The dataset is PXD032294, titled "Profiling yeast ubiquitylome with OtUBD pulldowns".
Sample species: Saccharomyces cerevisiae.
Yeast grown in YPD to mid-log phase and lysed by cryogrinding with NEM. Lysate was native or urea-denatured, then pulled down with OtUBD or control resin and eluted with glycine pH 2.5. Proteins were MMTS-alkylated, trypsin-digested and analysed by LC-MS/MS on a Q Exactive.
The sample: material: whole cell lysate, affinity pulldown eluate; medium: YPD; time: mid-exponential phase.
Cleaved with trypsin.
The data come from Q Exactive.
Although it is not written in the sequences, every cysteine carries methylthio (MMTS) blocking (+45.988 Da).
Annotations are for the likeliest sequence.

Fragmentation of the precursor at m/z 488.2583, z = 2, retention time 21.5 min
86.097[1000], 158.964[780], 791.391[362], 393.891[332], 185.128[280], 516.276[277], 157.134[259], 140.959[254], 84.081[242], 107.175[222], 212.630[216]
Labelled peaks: 84.081 -> immonium K-NH3 | 86.097 -> immonium L/I | 157.134 -> a_2 | 185.128 -> b_2 | 516.276 -> y_4-NH3 | 791.391 -> y_6
Candidate: LAEEEKTR [0.60]